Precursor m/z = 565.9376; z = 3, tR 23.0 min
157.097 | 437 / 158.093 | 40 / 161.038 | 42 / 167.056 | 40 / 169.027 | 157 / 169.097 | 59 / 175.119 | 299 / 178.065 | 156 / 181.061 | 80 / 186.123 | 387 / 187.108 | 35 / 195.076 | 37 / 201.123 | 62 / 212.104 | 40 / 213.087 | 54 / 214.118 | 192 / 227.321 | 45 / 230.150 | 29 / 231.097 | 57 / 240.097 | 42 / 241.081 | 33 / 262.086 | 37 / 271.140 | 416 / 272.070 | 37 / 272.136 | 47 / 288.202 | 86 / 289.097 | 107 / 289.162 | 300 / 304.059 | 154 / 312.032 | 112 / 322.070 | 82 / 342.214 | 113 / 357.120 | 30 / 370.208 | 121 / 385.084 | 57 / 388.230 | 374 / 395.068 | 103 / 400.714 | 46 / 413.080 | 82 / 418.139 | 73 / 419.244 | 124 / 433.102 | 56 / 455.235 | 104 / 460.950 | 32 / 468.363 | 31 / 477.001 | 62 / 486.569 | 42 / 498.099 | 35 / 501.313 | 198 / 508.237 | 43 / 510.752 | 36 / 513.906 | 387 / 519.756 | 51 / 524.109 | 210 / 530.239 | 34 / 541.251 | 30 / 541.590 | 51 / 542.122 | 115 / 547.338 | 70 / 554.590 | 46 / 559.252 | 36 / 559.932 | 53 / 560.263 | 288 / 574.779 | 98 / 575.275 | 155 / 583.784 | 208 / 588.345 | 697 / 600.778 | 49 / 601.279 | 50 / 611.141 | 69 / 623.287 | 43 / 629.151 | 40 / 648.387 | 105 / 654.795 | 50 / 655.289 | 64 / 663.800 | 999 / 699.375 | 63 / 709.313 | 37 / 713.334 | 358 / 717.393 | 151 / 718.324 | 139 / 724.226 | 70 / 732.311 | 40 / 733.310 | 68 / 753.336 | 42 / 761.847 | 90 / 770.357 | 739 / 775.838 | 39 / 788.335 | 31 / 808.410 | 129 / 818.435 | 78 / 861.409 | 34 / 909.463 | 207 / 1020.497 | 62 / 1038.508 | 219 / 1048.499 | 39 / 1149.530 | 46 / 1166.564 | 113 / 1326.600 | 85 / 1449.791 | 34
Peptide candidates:
1) GVNVC[+57.0215]QETC[+57.0215]TKMIR - 99%
Modified residues: carbamidomethylation on C5 and carbamidomethylation on C9; Formula: C67H118N22O23S3; Monoisotopic mass: 1694.7902 Da; Intensity explained: 59%; Bond coverage: 12 of 13; Observed mass: 1694.791 Da; Order not shown by the fragments: G1-V2
Marked peaks:
- y1+, 175.119
- y2+, 288.202
- y3+, 419.244
- y4+, 547.338
- y5+, 648.387
- y6+, 808.410
- y7+, 909.463
- y7++, 455.235
- y8+, 1038.508
- y8++, 519.756
- y9+, 1166.564
- y9++, 583.784
- y10+, 1326.600
- y10++, 663.800
- y11++, 713.334
- y12++, 770.357
- y12+++, 513.906
- b2+, 157.097
- b3+, 271.140
- b4+, 370.208
- b5+, 530.239
- y1-NH3+, 158.093
- y8-H2O+, 1020.497
- y8-H2O++, 510.752
- y9-NH3+, 1149.530
- y9-H2O++, 574.779
- y9-NH3++, 575.275
- y10-H2O++, 654.795
- y10-NH3++, 655.289
- y12-NH3++, 761.847
- a4+, 342.214
- p-H2O+++, 559.932
- p-NH3+++, 560.263
- int VN-CO, 186.123
- int ET-H2O, 213.087
- int VN, 214.118
- int TK, 230.150
- int ET, 231.097
- int TC[+57.0215], 262.086
- int C[+57.0215]Q, 289.097
- int C[+57.0215]QE, 418.139

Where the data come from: Conditions of this sample: material: plasma. Proteins were proteolysed with trypsin. Fragmentation = HCD.